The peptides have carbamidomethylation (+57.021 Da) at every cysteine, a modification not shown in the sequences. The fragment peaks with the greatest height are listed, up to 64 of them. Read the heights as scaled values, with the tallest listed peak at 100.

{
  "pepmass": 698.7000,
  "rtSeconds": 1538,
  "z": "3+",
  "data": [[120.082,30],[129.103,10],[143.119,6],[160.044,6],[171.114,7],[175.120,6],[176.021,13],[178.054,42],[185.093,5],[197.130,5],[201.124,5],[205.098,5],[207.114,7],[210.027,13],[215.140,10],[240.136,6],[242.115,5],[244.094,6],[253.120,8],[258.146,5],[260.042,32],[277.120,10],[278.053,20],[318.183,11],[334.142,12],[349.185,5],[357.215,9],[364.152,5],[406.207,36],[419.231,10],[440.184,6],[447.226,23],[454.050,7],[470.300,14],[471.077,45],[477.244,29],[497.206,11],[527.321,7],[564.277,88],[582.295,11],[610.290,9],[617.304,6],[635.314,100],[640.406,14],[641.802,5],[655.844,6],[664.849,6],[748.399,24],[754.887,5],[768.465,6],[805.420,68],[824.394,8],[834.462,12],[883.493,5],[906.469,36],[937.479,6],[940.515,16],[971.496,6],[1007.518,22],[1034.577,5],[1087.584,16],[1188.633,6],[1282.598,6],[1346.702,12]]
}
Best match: KEVIGLQDGFTTGLASAGSSR
Assignment confidence: 99%
Could also be: none close
Modified residues: none
Monoisotopic mass: 2093.0753 Da
Precursor error: +1.4 ppm
Backbone bonds with an ion: 18 of 20
Protein's organism: Kuenenia stuttgartiensis
Cleavage: one end was not made by the enzyme
Matched peaks: immonium F at 120.082; int IG-CO at 143.119; int IG at 171.114; y1 at 175.120; int GF at 205.098; b2-H2O at 240.136; int QD at 244.094; b2 at 258.146; y3 at 349.185; b3 at 357.215; y4 at 406.207; b4 at 470.300; y5 at 477.244; b5 at 527.321; y6 at 564.277; y7-H2O at 617.304; y7 at 635.314; b6 at 640.406; b13-H2O++ at 664.849; y8 at 748.399; b7 at 768.465; y9 at 805.420; b8 at 883.493; y10 at 906.469; b9 at 940.515; y11 at 1007.518; b10 at 1087.584; b11 at 1188.633; b13 at 1346.702

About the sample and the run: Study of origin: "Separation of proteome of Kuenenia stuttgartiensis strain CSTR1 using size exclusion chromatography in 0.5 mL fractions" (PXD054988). Source species: Candidatus Kuenenia stuttgartensis. Conditions of this sample: run type: fraction series; strain: CSTR1; material: cell extract; extract: size exclusion fraction F4 (0.5 mL); fraction: F4. Protein cleavage by trypsin. The spectra come from Orbitrap Fusion, and fragmentation was by HCD.